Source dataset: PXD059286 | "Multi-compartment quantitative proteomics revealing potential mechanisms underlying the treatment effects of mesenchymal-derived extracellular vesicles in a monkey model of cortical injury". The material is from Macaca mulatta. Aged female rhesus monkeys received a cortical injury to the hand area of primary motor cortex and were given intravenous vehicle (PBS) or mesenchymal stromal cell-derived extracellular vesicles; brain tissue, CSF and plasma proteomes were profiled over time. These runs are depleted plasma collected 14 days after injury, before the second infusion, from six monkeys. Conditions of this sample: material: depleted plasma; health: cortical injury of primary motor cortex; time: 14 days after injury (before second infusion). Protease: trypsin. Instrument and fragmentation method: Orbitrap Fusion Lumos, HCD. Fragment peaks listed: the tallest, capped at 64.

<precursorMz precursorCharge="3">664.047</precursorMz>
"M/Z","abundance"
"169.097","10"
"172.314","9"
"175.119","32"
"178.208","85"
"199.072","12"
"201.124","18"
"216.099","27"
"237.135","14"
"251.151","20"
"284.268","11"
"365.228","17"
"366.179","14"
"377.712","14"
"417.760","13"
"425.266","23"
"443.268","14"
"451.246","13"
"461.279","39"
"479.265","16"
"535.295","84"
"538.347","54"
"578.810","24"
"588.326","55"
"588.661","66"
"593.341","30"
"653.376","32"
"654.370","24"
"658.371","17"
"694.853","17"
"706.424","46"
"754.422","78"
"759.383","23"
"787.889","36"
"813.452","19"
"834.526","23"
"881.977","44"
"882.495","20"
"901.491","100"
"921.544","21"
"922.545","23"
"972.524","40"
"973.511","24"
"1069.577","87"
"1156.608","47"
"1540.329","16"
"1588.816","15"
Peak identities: 175.12: y1 +R | 425.27: y3 +HL | 538.35: y4 +L | 653.38: y5 +D | 754.42: y6 +T | 377.71: y6^2 | 901.49: y7 +F | 451.25: y7^2 | 972.52: y8 +A | 1069.58: y9 +P | 535.30: y9^2 | 1156.61: y10 +S | 578.81: y10^2 | 813.45: y14^2 | 881.98: y15^2 +H | 588.33: y15^3 | 365.23: b3 +KVH | 593.34: b5 +LD | 706.42: b6 +I | 834.53: b7 +K | 417.76: b7^2 | 921.54: b8 +S | 461.28: b8^2 | 658.37: precursor-17^3 | 169.10: int(PA) | 237.14: int(VH) | 251.15: int(HL) | 366.18: int(HLD) | 588.66: y15^3 M+1 | 922.55: b8 M+1
Sequence: KVHLDIKSPAFTDLHLR, near certain
Mods: none
Molecular formula: C91H148N26O24
Matched intensity: 75%
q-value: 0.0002